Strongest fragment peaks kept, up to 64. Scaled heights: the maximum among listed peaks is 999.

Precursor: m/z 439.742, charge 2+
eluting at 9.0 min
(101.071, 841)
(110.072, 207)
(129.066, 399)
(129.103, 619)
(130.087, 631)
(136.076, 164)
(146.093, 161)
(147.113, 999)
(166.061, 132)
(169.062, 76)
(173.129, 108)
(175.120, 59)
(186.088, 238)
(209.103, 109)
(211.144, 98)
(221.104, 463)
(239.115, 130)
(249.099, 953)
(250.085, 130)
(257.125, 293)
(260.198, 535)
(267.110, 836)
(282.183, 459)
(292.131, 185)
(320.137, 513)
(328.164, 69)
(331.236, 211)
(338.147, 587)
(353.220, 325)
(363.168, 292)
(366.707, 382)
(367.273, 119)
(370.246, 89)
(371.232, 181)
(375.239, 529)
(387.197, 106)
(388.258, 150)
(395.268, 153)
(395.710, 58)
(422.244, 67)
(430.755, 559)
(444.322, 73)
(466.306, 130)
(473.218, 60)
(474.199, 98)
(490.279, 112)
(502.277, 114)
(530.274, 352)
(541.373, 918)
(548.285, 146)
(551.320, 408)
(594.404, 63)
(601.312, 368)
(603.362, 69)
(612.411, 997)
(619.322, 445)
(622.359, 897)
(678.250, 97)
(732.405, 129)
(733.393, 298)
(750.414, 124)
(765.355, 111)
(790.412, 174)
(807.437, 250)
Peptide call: AGQAYQIK [confident]
PTMs: none
Molecular formula: C39H63N11O12
Theoretical neutral mass: 877.4658 Da
Matched intensity: 39%
Backbone bonds with an ion: 7 of 7
Precursor neutral mass: 877.469 Da
Peak identities:
ion	m/z
a2	101.071
b2	129.066
y1-18	129.103
y1-17	130.087
immonium Y	136.076
y1	147.113
b3-18	239.115
b3	257.125
y2	260.198
b4	328.164
QAY internal	363.168
y3-18	370.246
y3-17	371.232
y3	388.258
y7-17^2	395.710
b5-18	473.218
b5-17	474.199
y4	551.320
y5	622.359
y6-17	733.393
y6	750.414
y7-17	790.412
y7	807.437
Further peaks fit a co-eluting peptide: EHAPLAIK (2+, m/z 439.76): b2 267.110, y3 331.236, b3 338.147, y4 444.322, y5 541.373, b5 548.285, y6 612.411, b6 619.322, b7 732.405

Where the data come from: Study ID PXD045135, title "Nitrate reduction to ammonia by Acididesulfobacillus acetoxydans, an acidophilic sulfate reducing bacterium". The sample was obtained from Acididesulfobacillus acetoxydans. Proteins were digested with trypsin. Fragment spectra were generated by HCD and measured on Orbitrap Exploris 480.